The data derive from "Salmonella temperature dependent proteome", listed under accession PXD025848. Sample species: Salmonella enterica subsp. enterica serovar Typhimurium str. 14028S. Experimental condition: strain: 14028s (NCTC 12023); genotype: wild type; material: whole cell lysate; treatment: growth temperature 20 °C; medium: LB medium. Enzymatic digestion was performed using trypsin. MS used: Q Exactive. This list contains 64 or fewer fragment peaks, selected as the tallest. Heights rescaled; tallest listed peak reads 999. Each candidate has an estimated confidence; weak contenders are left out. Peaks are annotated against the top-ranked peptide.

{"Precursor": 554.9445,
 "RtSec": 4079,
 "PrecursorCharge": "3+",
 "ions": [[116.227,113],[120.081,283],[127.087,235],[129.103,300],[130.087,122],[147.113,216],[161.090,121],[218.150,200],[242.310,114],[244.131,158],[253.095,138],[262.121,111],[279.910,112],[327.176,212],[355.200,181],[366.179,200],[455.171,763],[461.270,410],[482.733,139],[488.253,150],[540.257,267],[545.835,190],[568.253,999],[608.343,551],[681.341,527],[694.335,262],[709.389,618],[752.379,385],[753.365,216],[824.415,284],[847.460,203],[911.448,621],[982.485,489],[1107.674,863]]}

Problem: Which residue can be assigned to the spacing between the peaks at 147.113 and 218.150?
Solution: The residue mass of alanine (A) is 71.037, which matches the gap of 71.037.

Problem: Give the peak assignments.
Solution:
ion	m/z
y1 +K	147.113
y2 +A	218.150
y4 +DK	461.270
y5 +F	608.343
y6 +T	709.389
y6^2+	355.200
y7 +D	824.415
y8 +S	911.448
y9 +A	982.485
b4	455.171
b5 +I	568.253
b6 +I	681.341
b7 +A	752.379
y1-H2O	129.103
y1-NH3	130.087
a5	540.257
DK internal	244.131
HD internal	253.095
HDI internal	366.179
immonium F	120.081

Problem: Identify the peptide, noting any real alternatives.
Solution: AMHDIIASDTFDKAK (99%)

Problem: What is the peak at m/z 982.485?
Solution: The identity of the m/z 982.485 peak is y9: the last 9 residues (ASDTFDKAK), charge 1+.

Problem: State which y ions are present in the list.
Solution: y1, y2, y4, y5, y6, y7, y8 and y9.

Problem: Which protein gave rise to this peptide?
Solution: Periplasmic chaperone Spy (spy, A0A0F6B0P0, Salmonella typhimurium), residues 86 to 100; it is shared, with other genes numbering 13.

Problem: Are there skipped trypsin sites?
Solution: The sequence shows 1: after K13.